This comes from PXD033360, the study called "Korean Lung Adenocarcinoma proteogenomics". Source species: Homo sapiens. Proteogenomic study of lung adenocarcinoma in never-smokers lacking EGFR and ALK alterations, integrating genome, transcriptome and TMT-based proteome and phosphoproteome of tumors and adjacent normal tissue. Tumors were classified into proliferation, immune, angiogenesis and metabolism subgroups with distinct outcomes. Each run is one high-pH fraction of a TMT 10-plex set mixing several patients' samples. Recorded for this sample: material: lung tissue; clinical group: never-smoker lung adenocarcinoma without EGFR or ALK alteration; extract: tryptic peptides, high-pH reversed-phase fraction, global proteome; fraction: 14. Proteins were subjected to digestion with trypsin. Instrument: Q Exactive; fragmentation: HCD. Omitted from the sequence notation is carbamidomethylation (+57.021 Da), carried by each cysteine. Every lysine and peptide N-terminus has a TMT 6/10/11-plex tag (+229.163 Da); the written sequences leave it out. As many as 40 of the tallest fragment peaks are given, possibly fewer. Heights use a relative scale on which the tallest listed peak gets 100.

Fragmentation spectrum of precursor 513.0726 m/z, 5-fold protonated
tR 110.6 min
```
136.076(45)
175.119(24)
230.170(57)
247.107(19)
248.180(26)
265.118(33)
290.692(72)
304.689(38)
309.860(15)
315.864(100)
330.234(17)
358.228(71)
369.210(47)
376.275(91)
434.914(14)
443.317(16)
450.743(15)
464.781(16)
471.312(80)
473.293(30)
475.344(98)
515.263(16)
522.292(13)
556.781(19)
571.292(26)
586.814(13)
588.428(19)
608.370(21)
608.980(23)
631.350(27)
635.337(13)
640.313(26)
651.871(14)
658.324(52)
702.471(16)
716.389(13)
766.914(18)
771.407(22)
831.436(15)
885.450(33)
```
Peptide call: QLHEYETELEDERKQR (99%)
Bonds covered: 10 of 15
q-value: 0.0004
Source protein: Myosin-11 (MYH11, P35749)
Taxon: Homo sapiens
Measured neutral mass: 2560.327 Da
Fragment ions:
```
136.076(45) = imm(Y)
175.119(24) = y1
230.170(57) = intact tag
247.107(19) = ?
248.180(26) = ?
265.118(33) = ?
290.692(72) = ?
304.689(38) = b3^2+
309.860(15) = ?
315.864(100) = y5^3+
330.234(17) = a1
358.228(71) = b1
369.210(47) = b4^2+
376.275(91) = ?
434.914(14) = y8^3+
443.317(16) = a2
450.743(15) = b5^2+
464.781(16) = y5-NH3^2+
471.312(80) = b2
473.293(30) = y5^2+
475.344(98) = ?
515.263(16) = b6^2+
522.292(13) = y6-NH3^2+
556.781(19) = b7-H2O^2+
571.292(26) = ?
586.814(13) = y7-NH3^2+
588.428(19) = ?
608.370(21) = b3
608.980(23) = y12^3+
631.350(27) = ?
635.337(13) = ?
640.313(26) = ?
651.871(14) = y8^2+
658.324(52) = ?
702.471(16) = ?
716.389(13) = y9^2+
766.914(18) = y10^2+
771.407(22) = ?
831.436(15) = y11^2+
885.450(33) = ?
```